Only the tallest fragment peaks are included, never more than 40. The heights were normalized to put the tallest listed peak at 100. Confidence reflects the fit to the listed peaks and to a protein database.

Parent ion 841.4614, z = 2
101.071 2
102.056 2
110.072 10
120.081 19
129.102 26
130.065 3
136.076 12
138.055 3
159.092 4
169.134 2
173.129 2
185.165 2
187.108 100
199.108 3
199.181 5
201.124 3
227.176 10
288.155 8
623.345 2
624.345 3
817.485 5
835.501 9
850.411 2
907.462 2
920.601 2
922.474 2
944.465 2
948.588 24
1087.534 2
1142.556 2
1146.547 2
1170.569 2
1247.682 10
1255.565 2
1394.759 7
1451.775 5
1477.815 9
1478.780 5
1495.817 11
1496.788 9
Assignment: LLVTLASHLPSDFTPA 90%
PTMs: none; Error: -0.3 ppm; Intensity explained: 72%; Bond coverage: 7 of 15; From protein: Hemoglobin subunit alpha (HBA, P01966); Order not shown by the fragments: V3-L5, A6-H8, P10-D12, P15-A16
Assigned peaks: 187.11 (y2); 948.59 (b9); 120.08 (F immonium); 1495.82 (b14); 110.07 (H immonium); 227.18 (b2); 1247.68 (b12); 835.50 (b8); 1477.82 (b14-H2O); 288.16 (y3); 1394.76 (b13); 199.18 (a2); 817.49 (b8-H2O); 199.11 (int(TP)); 624.35 (b12²⁺); 201.12 (int(VT)); 1142.56 (y11); 173.13 (int(VT-CO))

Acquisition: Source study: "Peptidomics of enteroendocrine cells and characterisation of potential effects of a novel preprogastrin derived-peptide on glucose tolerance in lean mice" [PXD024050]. The sample was prepared from Mus musculus. FACS-sorted cells or tissue homogenised in 6 M guanidine HCl, 80% acetonitrile precipitation, HLB µElution SPE, reduction and alkylation; nano-flow LC-MS/MS on Q Exactive Plus, data-dependent acquisition, PEAKS identification. No protease was used to prepare these peptides.